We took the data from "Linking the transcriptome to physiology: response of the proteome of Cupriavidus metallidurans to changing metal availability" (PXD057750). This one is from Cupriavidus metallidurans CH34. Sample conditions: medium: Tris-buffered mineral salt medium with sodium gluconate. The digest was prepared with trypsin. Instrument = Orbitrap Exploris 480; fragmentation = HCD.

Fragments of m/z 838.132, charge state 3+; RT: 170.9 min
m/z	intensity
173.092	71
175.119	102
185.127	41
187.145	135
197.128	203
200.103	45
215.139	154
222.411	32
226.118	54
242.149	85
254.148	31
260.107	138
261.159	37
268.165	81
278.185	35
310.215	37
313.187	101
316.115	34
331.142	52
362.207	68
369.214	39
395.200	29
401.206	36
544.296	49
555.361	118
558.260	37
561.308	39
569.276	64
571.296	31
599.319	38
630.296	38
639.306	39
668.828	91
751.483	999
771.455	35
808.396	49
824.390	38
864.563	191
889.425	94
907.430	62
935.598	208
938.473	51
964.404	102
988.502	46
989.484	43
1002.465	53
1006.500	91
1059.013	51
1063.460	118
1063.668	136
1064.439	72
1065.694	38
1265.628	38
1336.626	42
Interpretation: TLFAQC[+57.0215]SVVMQAIQALPVPVIAR
Estimated confidence: 99%
Alternatives: -
Share of listed intensity explained: 69%
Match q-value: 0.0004
Protein match: Enoyl-CoA hydratase domain-containing protein 3, mitochondrial (Rmet_3470, Q1LHN4)
Residues: 89-111
Peak identities: y7 at 751.483 | y9 at 935.598 | b2-H2O at 197.128 | y8 at 864.563 | b2 at 215.139 | internal MQ at 260.107 | y10 at 1063.668 | a2 at 187.145 | y5 at 555.361 | y1 at 175.119 | internal QAI at 313.187 | b8-H2O at 889.425 | b9 at 1006.500 | internal IQ at 242.149 | b3 at 362.207 | b8 at 907.430 | internal MQA at 331.142 | b9-H2O at 988.502 | internal AQ at 200.103 | b9-NH3 at 989.484 | b12 at 1336.626 | internal AI at 185.127 | b5 at 561.308 | internal LF at 261.159 | y5(2+) at 278.185